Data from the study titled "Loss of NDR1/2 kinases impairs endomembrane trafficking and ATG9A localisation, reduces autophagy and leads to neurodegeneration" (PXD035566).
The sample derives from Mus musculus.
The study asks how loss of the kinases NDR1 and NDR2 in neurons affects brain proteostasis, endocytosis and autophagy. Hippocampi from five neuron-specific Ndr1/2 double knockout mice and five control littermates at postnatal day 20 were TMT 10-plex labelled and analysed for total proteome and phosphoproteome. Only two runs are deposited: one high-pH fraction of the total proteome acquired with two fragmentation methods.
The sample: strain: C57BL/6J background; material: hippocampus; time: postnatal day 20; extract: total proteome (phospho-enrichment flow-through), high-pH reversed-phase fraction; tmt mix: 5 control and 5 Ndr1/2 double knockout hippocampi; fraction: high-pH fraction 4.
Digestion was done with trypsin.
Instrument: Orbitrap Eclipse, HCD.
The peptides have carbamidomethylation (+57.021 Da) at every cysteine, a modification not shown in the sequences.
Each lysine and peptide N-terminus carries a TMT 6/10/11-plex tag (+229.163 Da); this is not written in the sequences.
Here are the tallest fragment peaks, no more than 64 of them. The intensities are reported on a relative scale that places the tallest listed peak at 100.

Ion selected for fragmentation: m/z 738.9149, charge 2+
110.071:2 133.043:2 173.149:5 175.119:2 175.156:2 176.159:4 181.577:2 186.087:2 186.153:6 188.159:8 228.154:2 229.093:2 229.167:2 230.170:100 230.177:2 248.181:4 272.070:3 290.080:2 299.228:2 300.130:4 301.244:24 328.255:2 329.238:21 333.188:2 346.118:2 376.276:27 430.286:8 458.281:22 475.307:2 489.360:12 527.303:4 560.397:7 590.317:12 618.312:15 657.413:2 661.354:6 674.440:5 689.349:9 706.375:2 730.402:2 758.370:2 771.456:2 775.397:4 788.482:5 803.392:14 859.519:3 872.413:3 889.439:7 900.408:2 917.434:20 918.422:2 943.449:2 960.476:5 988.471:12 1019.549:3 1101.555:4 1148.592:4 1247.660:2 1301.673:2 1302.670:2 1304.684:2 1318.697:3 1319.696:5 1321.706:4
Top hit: VECANNALK
Match probability: 99%
Not ruled out: none in contention
Modifications: only the fixed ones; Elemental formula: C57[13C]8H111N15[15N]2O19S; Cleavages seen: 8 of 8; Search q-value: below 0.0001; Organism: Mus musculus; Precursor neutral mass: 1475.815 Da; Stretches of unproven order: none
Fragment matches: 133.043 (imm(C(cam))), 186.087 (internal-AN), 229.093 (internal-NN), 230.170 (cleaved tag), 272.070 (internal-EC-H2O), 290.080 (internal-EC), 300.130 (internal-ANN), 301.244 (a1), 329.238 (b1), 346.118 (internal-CAN), 376.276 (y1), 430.286 (a2), 458.281 (b2), 489.360 (y2), 560.397 (y3), 590.317 (a3), 618.312 (b3), 657.413 (y4-NH3), 661.354 (a4), 674.440 (y4), 689.349 (b4), 730.402 (prec-NH3²⁺), 771.456 (y5-NH3), 775.397 (a5), 788.482 (y5), 803.392 (b5), 859.519 (y6), 889.439 (a6), 900.408 (b6-NH3), 917.434 (b6), 960.476 (a7), 988.471 (b7), 1019.549 (y7), 1101.555 (b8), 1148.592 (y8)